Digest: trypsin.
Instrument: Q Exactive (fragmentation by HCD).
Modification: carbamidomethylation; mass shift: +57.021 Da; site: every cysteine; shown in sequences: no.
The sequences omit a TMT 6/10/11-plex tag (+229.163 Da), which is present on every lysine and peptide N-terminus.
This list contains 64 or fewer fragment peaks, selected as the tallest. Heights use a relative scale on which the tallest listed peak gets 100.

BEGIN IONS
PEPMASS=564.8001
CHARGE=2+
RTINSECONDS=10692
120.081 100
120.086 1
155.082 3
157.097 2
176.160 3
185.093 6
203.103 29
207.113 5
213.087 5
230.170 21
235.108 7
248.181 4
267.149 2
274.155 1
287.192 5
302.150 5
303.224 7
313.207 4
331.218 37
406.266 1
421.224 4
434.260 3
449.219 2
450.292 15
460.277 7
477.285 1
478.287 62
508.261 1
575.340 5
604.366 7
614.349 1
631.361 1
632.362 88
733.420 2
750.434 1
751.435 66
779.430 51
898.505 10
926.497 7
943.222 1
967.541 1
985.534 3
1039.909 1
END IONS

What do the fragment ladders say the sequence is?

For precursor m/z 564.8001 and charge 2+: neutral mass 1127.586 Da.

The b ions, taken from the N-terminus, build up from a proton (1.007):
b1 331.218: +330.211 = T with the terminal +229.16
b2 478.287: +147.069 = F
b3 575.340: +97.053 = P
b4 632.362: +57.022 = G
b5 779.430: +147.068 = F
b6 926.497: +147.067 = F
Step from the final b ion to the whole peptide (MH+ - H2O): 184.09 = possibly P + S (order not shown)

What the steps support is TFPGFF[gap 184.09]; they leave the rest open.

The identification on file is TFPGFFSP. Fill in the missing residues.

The gap of 184.09 is SP, calculated 184.085.
Calculated mass 1127.585 Da; observed 1127.586 Da.

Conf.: 99%
Peak identities:
120.081  immonium F
632.362  b4
751.435  a5
478.287  b2
779.430  b5
331.218  b1
203.103  y2
230.170  tag ion
450.292  a2
898.505  a6
926.497  b6
604.366  a4
460.277  b2-H2O
303.224  a1
235.108  FS internal
185.093  y2-H2O
207.113  FS-CO internal
575.340  b3
302.150  FPG internal
155.082  PG internal
449.219  FPGF internal
614.349  b4-H2O